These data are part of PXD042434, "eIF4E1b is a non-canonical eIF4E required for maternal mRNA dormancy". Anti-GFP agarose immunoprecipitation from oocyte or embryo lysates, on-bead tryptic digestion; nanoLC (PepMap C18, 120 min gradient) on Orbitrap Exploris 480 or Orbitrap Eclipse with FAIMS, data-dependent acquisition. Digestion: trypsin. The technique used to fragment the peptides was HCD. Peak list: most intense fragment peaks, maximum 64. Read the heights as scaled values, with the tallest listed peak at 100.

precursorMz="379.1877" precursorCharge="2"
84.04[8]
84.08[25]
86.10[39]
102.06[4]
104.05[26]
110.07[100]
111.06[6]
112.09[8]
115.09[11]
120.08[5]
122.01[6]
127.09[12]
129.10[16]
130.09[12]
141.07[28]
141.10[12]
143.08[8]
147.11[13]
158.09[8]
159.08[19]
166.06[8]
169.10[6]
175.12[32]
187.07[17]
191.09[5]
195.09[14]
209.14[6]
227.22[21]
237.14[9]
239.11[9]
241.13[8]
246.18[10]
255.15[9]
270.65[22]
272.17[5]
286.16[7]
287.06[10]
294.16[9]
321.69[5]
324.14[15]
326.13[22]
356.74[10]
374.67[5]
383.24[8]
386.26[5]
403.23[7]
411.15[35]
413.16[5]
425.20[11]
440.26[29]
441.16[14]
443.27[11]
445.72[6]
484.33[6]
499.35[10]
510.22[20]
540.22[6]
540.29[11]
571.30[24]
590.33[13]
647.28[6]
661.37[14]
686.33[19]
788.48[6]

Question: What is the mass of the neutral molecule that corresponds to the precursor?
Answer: The expression (m/z − 1.00728) × 2 evaluates to 756.361 Da.

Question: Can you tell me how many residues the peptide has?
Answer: Length: 7 residues.

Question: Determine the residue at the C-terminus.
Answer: The residue is lysine (K).

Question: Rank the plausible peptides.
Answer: ADMGHVK
Estimated probability: 0.99

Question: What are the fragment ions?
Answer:
- 84.08: immonium K-NH3
- 104.05: immonium M
- 110.07: immonium H
- 129.10: y1-H2O
- 130.09: y1-NH3
- 147.11: y1
- 159.08: a2
- 187.07: b2
- 246.18: y2
- 286.16: y5 2+
- 294.16: int GHV
- 326.13: int MGH
- 383.24: y3
- 425.20: int MGHV
- 440.26: y4
- 441.16: int DMGH
- 571.30: y5
- 686.33: y6